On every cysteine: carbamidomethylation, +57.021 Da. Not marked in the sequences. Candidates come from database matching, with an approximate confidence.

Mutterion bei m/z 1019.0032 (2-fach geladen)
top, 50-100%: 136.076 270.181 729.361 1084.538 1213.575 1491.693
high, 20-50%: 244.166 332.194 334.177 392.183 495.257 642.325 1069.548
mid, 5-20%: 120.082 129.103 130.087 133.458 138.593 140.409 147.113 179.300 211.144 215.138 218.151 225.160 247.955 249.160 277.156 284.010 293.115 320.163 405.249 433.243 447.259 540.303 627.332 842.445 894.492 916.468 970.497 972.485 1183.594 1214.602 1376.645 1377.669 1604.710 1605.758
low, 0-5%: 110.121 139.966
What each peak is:
ion	m/z
y1	147.113
y2	218.151
y3	332.194
y4	495.257
y5	642.325
y6	729.361
y7	842.445
y8	970.497
y10	1084.538
y11	1213.575
y12	1376.645
y13	1491.693
b3	270.181
b4	433.243
y1-NH3	130.087
b13-H2O	1377.669
a2	129.103
a4	405.249
int IY-CO	249.160
int IY	277.156
int YE	293.115
int GIY	334.177
int YLD	392.183
int GIYL	447.259
imm F	120.082
imm Y	136.076
Interpretation: VGIYLDYEGGQLSFYNAK
How sure: 99%
Mods: none
Monoisotopic mass: 2035.9891 Da
Error: +1.3 ppm
Protein: E3 ubiquitin-protein ligase TRIM69 (TRIM69, Q86WT6)
Location: 443-460
Measured neutral mass: 2035.992 Da
Residues whose order the peaks leave open: V1-I3

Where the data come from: Organism(s): Homo sapiens. Proteolytic enzyme: trypsin. Dissociation method: HCD.